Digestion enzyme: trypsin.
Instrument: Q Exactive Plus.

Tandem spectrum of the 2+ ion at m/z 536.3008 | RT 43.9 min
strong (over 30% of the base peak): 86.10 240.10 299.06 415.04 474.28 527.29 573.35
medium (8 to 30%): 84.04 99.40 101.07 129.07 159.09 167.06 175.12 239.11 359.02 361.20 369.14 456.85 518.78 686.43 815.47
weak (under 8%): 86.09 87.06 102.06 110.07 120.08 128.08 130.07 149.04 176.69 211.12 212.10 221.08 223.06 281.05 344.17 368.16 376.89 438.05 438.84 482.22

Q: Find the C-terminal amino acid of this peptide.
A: Arginine (R).

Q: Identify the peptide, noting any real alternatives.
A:
- QQEIVLWR, 0.99

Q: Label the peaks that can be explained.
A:
84.04,immonium E-H2O
86.10,immonium L/I
101.07,a1
102.06,immonium E
159.09,immonium W
175.12,y1
239.11,b2-H2O
240.10,b2-NH3
344.17,y2-NH3
361.20,y2
368.16,b3-H2O
369.14,b3-NH3
474.28,y3
482.22,b4-NH3
527.29,parent-H2O 2+
573.35,y4
686.43,y5
815.47,y6

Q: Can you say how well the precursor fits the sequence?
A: theoretical_mz=536.3009; error=-0.2 ppm.

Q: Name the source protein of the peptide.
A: Vacuolar protein sorting-associated protein 26A-A (vps26a-a, Q6IRD0), residues 289 to 296 (shared; other genes: 2).

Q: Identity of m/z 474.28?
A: m/z: 474.28 | Ion: y3 | Description: the last 3 residues (LWR), charge 1+